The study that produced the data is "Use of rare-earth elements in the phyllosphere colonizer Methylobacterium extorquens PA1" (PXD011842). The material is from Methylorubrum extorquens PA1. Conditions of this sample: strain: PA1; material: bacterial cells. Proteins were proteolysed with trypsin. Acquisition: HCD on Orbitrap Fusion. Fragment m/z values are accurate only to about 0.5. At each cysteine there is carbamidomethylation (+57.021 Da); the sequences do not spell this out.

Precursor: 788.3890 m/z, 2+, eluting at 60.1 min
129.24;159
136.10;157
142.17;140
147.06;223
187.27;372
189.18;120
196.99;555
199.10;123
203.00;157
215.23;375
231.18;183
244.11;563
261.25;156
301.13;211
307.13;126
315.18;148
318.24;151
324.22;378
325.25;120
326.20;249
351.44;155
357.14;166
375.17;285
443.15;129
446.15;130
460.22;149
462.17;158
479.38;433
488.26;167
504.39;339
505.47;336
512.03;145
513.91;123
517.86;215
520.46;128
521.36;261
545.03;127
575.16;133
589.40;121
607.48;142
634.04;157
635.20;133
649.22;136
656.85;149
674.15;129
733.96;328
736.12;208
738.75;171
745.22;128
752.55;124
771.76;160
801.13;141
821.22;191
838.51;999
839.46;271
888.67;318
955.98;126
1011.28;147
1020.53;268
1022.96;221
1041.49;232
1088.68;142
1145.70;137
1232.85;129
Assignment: ITESGSYPYVQFGK (99%)
Elemental formula: C73H106N16O23; Cleavages seen: 6 of 13; Observed mass: 1574.763 Da
Ions assigned: 129.24: y_1-H2O | 136.10: imm Y | 147.06: y_1 | 187.27: a_2 | 215.23: b_2 | 326.20: b_3-H2O | 460.22: a_5 | 479.38: y_4 | 488.26: b_5 | 545.03: y_9++ | 838.51: y_7 | 839.46: y_7 isotope | 1088.68: y_9 | 1145.70: y_10